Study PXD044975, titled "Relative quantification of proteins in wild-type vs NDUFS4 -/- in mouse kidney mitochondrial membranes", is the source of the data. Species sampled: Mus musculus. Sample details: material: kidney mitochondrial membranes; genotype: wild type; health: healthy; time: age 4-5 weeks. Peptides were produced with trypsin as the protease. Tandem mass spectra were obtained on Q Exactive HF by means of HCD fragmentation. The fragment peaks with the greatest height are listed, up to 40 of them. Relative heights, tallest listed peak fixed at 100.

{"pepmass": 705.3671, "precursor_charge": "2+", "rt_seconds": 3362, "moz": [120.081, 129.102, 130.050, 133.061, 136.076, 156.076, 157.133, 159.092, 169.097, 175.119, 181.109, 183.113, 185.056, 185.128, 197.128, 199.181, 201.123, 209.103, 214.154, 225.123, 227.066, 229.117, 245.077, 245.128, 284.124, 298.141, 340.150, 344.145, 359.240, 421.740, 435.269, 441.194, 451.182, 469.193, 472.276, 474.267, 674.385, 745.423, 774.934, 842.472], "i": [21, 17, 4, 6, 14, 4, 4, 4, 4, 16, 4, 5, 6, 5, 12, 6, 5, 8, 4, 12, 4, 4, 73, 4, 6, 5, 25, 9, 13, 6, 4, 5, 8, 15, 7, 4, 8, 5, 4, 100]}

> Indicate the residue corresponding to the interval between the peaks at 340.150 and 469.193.
gap=129.043; residue=glutamate (E); residue mass=129.043

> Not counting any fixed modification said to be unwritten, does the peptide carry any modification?
Yes, it is modified: cyclisation to pyroglutamate on the N-terminus.

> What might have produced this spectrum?
1. [Gln->pyro-Glu]-QLDEVPASIDALR, 99%

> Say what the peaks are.
157.133 -> internal AL-CO, 169.097 -> internal PA, 175.119 -> y1, 183.113 -> internal SI-H2O, 185.128 -> internal AL, 197.128 -> a2, 201.123 -> internal SI, 225.123 -> b2, 227.066 -> internal DE-H2O, 229.117 -> internal LD, 245.077 -> internal DE, 340.150 -> b3, 344.145 -> internal DEV, 359.240 -> y3, 421.740 -> y8(2+), 451.182 -> b4-H2O, 469.193 -> b4, 474.267 -> y4, 674.385 -> y6, 745.423 -> y7, 842.472 -> y8